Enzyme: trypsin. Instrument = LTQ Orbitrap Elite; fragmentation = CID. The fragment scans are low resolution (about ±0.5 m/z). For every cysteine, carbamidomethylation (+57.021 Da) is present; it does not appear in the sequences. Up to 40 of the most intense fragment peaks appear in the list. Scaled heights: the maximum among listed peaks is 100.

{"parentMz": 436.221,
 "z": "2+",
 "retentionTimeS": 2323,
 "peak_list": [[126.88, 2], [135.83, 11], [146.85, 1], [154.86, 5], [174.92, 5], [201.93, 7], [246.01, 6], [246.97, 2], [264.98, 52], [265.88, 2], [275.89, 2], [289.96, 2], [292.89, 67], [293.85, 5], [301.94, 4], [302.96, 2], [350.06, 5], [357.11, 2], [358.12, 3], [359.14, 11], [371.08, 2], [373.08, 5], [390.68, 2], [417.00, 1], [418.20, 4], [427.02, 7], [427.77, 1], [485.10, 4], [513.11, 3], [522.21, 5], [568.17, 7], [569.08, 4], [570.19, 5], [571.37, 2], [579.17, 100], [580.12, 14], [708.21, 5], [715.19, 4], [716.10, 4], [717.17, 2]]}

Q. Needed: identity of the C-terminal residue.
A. That is arginine (R).

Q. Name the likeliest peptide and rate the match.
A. YEGYIAR
Conf.: 99%

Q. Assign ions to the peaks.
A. {"174.92": "y1", "246.01": "y2", "264.98": "a2", "292.89": "b2", "350.06": "b3", "359.14": "y3", "485.10": "a4", "513.11": "b4", "522.21": "y4", "579.17": "y5", "580.12": "y5 iso1", "708.21": "y6"}

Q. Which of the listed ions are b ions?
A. b2, b3 and b4.

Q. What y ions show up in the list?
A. y1, y2, y3, y4, y5 and y6.